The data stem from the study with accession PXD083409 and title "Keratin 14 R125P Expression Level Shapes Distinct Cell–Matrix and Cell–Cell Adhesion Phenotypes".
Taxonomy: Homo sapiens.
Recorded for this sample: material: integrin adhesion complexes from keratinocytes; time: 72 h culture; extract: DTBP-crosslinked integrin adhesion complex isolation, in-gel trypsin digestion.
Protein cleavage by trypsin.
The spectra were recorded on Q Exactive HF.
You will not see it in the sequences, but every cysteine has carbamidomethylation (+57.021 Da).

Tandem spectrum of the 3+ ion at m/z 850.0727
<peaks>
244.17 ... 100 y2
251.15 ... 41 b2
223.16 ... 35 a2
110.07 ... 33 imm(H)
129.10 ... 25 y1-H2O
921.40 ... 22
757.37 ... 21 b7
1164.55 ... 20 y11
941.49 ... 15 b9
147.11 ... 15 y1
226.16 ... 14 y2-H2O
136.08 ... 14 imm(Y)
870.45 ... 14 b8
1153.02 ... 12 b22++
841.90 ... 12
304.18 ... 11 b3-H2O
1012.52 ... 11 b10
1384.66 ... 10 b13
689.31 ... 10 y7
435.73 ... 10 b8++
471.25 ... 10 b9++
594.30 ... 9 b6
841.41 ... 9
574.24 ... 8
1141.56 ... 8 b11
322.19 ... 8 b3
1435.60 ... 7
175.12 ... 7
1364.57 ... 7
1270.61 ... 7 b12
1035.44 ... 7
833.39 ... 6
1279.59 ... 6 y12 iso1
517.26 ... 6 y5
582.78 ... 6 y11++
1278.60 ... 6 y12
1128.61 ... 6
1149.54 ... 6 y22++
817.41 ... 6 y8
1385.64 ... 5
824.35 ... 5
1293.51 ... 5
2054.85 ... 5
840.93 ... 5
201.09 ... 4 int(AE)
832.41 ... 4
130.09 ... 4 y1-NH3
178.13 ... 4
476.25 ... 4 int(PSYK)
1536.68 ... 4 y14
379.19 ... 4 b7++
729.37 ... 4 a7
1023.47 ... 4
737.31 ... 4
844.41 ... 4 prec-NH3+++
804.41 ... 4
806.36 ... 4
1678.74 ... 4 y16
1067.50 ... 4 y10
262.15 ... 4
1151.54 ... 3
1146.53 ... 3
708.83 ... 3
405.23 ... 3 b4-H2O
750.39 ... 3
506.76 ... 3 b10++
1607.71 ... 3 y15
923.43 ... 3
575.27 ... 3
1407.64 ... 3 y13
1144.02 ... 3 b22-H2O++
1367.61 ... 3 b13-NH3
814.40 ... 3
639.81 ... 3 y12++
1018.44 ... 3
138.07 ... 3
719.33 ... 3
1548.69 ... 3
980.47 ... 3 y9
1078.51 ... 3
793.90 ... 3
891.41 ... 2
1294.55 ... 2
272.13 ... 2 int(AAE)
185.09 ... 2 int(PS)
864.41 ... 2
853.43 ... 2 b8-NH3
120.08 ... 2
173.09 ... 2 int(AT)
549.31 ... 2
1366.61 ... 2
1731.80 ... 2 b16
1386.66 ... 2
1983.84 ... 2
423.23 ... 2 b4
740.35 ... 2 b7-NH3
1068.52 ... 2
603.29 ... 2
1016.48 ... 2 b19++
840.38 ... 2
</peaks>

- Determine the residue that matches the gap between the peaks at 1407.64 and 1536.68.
  The residue mass of glutamate (E) is 129.04, which matches the gap of 129.04.

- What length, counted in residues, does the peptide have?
  Its length is 24 residues.

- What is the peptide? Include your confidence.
  HLATGNYLAAEENPSYKGDASDPK - 99%

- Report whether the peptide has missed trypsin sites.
  The number of missed sites is 1: after K17.

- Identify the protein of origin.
  Inositol 1,4,5-trisphosphate-gated calcium channel ITPR3 (ITPR3, Q14573), residues 308 to 331.